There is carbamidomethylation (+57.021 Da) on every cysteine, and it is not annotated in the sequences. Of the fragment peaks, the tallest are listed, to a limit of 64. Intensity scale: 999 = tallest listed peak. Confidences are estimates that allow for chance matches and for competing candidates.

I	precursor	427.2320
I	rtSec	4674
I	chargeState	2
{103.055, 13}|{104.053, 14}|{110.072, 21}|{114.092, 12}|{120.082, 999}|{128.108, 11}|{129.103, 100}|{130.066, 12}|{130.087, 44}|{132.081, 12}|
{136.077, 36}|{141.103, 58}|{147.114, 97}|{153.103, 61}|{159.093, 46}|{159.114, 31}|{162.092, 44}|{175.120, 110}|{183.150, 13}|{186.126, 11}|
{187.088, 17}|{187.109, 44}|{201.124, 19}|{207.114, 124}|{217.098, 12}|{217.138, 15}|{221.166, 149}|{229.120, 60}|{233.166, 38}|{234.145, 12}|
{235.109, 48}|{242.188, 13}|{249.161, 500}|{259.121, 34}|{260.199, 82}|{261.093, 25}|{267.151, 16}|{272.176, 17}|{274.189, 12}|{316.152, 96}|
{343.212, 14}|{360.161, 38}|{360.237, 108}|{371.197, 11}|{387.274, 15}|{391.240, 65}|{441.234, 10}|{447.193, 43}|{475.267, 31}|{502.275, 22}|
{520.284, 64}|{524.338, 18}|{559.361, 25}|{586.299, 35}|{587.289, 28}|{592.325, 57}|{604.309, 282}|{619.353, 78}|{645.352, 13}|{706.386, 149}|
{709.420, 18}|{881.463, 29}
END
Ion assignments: 147.11: y1; 260.20: y2; 391.24: y3; 520.28: y4; 619.35: y5; 706.39: y6; 235.11: b2; 129.10: y1-H2O; 130.09: y1-NH3; 242.19: y2-H2O; 502.28: y4-H2O; 217.10: b2-H2O; 207.11: a2; 159.11: internal-SV-CO; 187.11: internal-SV; 201.12: internal-VE-CO; 229.12: internal-VE; 261.09: internal-EM; 316.15: internal-SVE; 360.16: internal-VEM; 447.19: internal-SVEM; 104.05: M immonium; 120.08: F immonium
Suggested sequence: FSVEMLK
How sure: almost certain, 99%
Next best: nothing close
Calculated monoisotopic mass: 852.4415 Da; Bond coverage: 6 of 6; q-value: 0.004; Organism: Bombyx mori; Measured neutral mass: 852.449 Da

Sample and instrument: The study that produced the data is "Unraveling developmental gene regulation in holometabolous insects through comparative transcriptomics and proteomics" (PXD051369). In terms of species, the sample is from Bombyx mori. Experimental condition: material: whole animal; time: egg, freshly laid (white); stage: egg. The digestion used trypsin. The spectra come from Orbitrap Exploris 480, and fragmentation was by HCD.